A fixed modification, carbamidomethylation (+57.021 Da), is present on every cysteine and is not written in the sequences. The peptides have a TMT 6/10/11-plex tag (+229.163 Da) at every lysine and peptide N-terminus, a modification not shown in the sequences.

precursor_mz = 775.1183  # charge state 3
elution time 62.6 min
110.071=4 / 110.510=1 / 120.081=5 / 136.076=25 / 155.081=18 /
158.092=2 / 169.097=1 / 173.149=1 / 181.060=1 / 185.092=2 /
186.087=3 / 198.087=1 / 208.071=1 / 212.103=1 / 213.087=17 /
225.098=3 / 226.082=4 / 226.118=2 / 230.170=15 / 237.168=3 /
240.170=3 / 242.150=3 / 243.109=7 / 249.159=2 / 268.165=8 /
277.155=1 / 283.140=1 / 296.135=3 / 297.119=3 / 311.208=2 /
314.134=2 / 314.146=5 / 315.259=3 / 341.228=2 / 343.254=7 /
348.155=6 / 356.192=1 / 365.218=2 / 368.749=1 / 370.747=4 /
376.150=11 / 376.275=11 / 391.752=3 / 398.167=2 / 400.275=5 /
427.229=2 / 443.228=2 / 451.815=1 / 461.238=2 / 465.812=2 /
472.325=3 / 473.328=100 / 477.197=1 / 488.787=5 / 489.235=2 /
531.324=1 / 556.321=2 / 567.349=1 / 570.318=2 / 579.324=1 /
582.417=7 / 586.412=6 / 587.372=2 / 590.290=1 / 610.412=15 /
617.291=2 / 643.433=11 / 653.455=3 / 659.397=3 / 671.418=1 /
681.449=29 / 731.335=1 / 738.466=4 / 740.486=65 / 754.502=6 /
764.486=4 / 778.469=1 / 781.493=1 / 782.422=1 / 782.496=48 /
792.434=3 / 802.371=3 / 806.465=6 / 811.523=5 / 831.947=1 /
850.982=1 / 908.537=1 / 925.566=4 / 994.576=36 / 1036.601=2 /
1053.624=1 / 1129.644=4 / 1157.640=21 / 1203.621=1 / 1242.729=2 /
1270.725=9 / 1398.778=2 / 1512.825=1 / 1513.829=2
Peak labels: Y immonium 136.076 | int(GP) 155.081 | int(NA-CO) 158.092 | int(AP) 169.097 | int(PD-CO) 185.092 | int(NA) 186.087 | int(PD) 213.087 | int(APG) 226.118 | intact tag 230.170 | y2^2+ 237.168 | int(IQ) 242.150 | int(QN) 243.109 | int(YI-CO) 249.159 | int(GPI) 268.165 | int(YI) 277.155 | int(NAP) 283.140 | int(TPD) 314.134 | int(QNA) 314.146 | a1 315.259 | b1 343.254 | int(IQN) 356.192 | int(PGLP) 365.218 | y5^2+ 370.747 | int(PDY) 376.150 | y1 376.275 | b2 400.275 | int(IQNA) 427.229 | y2 473.328 | int(TPDY) 477.197 | int(PDYI) 489.235 | a4 582.417 | y3 586.412 | b4 610.412 | int(PDYIQ) 617.291 | y4 643.433 | a5 653.455 | b5 681.449 | int(PDYIQN) 731.335 | y5 740.486 | a6 754.502 | b6-H2O 764.486 | b6 782.496 | y6 811.523 | y7-NH3 908.537 | y7 925.566 | b8 994.576 | y8-NH3 1036.601 | y8 1053.624 | a9 1129.644 | b9 1157.640 | a10 1242.729 | b10 1270.725 | b11 1398.778 | b12 1512.825 | b12 isotope 1513.829
Putative peptide: IGPIATPDYIQNAPGLPK, 0.99
Modifications: only the fixed ones | Elemental formula: C102[13C]8H177N23[15N]2O29 | Precursor error: -1.0 ppm | Bond coverage: 15 of 17 | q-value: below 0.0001 | Neutral mass: 2322.333 Da | Order taken from the database: P3-I4, P7-D8

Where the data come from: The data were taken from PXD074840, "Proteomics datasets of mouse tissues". This one is from Mus musculus. Conditions of this sample: strain: C57BL/6N; sex: male and female mixed in TMT set. The proteins had been digested by trypsin. Setup: Orbitrap Exploris 240, HCD.